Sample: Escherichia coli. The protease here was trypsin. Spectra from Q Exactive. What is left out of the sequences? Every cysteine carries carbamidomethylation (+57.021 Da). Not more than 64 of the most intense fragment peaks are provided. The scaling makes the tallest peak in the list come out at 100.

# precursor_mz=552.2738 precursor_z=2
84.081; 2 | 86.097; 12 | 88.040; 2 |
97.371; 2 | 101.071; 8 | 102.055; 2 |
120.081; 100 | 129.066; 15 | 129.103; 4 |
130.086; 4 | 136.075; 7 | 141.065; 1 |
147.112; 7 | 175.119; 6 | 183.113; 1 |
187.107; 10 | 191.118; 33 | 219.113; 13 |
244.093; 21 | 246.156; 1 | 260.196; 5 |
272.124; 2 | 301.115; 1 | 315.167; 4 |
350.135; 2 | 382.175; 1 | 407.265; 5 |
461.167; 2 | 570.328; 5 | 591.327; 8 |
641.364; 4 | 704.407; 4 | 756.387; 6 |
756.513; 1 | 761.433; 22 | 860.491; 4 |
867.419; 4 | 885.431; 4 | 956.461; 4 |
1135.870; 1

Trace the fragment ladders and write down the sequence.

The 2+ precursor ion, m/z 552.2738, has neutral mass 1102.533 Da.

Here is the y series, read from the C-terminus and starting from water plus a proton (19.018):
y1 147.112: +128.094 = K
y2 260.196: +113.084 = L/I
y3 407.265: +147.069 = F
y4 570.328: +163.063 = Y
y5 641.364: +71.036 = A
y6 756.387: +115.023 = possibly D
y7 885.431: +129.044 = E
y8 956.461: +71.030 = A
From the final y ion to the whole peptide (MH+): 147.08 = F

Combined: FAE{115.023}AYFLK. These steps give only the mass of each gap. I and L are not distinguished.

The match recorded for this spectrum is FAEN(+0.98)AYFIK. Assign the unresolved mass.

The gap of 115.023 is N(+0.98), calculated 115.027.
The peptide's calculated mass is 1102.534 Da.

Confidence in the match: 99%
Fragment ions: y1+ 147.112; y2+ 260.196; y3+ 407.265; y4+ 570.328; y5+ 641.364; y6+ 756.387; y7+ 885.431; y8+ 956.461; b2+ 219.113; y1-H2O+ 129.103; y1-NH3+ 130.086; y7-H2O+ 867.419; a2+ 191.118; int(N(+0.98)AY) 350.135; int(AYF) 382.175; K-NH3 immonium 84.081; L/I immonium 86.097; E immonium 102.055; F immonium 120.081; Y immonium 136.075